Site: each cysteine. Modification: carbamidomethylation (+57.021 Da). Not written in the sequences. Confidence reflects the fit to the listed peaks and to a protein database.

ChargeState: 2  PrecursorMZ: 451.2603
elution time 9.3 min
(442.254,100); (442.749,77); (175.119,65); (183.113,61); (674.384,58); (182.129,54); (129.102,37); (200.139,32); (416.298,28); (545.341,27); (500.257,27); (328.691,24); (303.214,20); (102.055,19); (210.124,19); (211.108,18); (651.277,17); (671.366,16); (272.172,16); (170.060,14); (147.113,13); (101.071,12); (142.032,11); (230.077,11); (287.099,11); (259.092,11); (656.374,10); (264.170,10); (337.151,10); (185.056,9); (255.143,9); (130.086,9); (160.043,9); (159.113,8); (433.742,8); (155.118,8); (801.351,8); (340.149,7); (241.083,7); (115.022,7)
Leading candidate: QVEELKR
Chance of being right: 0.99
Modified residues: none
Chemical formula: C38H68N12O13
Intensity explained: 59%
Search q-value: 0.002
Order not fixed by the main ion series: Q1-V2
Identified fragments: 175.119 is y_1; 303.214 is y_2; 416.298 is y_3; 545.341 is y_4; 674.384 is y_5; 264.170 is y_4-H2O^2; 656.374 is y_5-H2O; 328.691 is y_5-H2O^2; 210.124 is b_2-H2O; 211.108 is b_2-NH3; 340.149 is b_3-NH3; 101.071 is a_1; 200.139 is a_2; 442.254 is precursor-H2O^2; 442.749 is precursor-NH3^2; 241.083 is internal EE-H2O; 259.092 is internal EE; 102.055 is imm(E)

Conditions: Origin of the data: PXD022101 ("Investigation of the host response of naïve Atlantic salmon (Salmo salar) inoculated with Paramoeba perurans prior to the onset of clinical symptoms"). Sample from Salmo salar. The sample: material: blood serum. The digestion used trypsin. The mass spectrometer used was Q Exactive, with HCD as the fragmentation method.